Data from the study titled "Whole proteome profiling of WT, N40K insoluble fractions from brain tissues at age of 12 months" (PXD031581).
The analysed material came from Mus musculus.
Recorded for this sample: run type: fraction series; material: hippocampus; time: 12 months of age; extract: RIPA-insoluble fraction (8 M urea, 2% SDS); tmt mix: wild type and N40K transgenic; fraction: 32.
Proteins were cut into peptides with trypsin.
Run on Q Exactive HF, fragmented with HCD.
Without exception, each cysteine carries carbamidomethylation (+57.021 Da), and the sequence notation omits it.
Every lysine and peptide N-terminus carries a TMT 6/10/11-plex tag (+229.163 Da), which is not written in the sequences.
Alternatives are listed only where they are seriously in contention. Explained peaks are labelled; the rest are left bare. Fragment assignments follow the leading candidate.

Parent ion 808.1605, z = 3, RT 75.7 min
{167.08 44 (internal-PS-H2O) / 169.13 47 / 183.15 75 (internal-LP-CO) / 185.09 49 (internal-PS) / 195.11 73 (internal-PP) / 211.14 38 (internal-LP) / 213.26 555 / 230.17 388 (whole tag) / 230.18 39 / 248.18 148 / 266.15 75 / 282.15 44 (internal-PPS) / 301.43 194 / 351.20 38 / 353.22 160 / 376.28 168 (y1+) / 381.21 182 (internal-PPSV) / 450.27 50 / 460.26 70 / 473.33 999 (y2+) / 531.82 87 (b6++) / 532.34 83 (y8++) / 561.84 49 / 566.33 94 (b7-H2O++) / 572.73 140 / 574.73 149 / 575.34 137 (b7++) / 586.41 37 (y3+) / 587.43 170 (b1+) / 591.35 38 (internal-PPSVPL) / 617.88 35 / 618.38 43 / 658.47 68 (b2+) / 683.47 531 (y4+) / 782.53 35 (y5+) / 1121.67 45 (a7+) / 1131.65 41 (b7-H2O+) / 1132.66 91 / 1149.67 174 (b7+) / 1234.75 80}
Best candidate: KAGPYSSLPPPSVPLPK (confidence 99%)
Modifications: only the fixed ones; Chemical formula: C106[13C]12H191N22[15N]3O28; Error: -0.3 ppm; Explained intensity: 65%; Source protein: EG331392 protein (Gm5124, B2RQA0); Position in protein: 297-313; Protein's organism: Mus musculus; Precursor neutral mass: 2421.460 Da; Residues whose order the peaks leave open: G3-S6, L8-P9, P10-S12